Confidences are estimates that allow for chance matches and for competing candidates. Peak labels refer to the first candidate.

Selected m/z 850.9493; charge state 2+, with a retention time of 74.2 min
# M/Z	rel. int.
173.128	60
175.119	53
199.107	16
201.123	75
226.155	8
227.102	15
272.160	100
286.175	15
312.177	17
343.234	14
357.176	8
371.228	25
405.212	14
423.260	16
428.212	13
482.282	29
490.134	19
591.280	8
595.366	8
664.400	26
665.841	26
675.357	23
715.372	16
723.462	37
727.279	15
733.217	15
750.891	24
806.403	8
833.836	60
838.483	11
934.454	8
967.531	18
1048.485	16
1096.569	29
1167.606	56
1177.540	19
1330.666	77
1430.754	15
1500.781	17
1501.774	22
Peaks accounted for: 175.119 y1 +R | 312.177 y2 +H | 482.282 y4 +GL | 595.366 y5 +L | 723.462 y6 +K | 838.483 y7 +D | 967.531 y8 +E | 1096.569 y9 +E | 1167.606 y10 +A | 1330.666 y11 +Y | 665.841 y11^2 | 715.372 y12^2 +V | 1500.781 y13 +A | 750.891 y13^2 | 201.123 b2 +TV | 272.160 b3 +A | 371.228 b4 +V | 173.128 a2 | 343.234 a4 | 405.212 int(AVYA) | 1501.774 y13 13C
Best candidate: TVAVYAEEDKLGLHR
Confidence: almost certain
Other possibilities: none
Modified residues: none
Elemental formula: C75H121N21O24
Error: -3.1 ppm
Matched intensity: 69%
Backbone bonds with an ion: 12 of 14
Precursor neutral mass: 1699.884 Da
Order not fixed by the main ion series: T1-V2, G12-L13

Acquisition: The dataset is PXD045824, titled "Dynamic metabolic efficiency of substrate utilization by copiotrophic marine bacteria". Species in the dataset: Alteromonas macleodii and Ruegeria pomeroyi DSS-3. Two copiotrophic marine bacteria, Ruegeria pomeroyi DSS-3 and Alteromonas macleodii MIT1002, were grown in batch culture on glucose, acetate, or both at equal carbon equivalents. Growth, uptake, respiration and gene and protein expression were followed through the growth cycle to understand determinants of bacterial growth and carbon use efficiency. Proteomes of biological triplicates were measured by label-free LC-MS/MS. Experimental condition: strain: DSS-3; material: cells; medium: acetate. Proteins were digested with trypsin. Instrument | Orbitrap Fusion.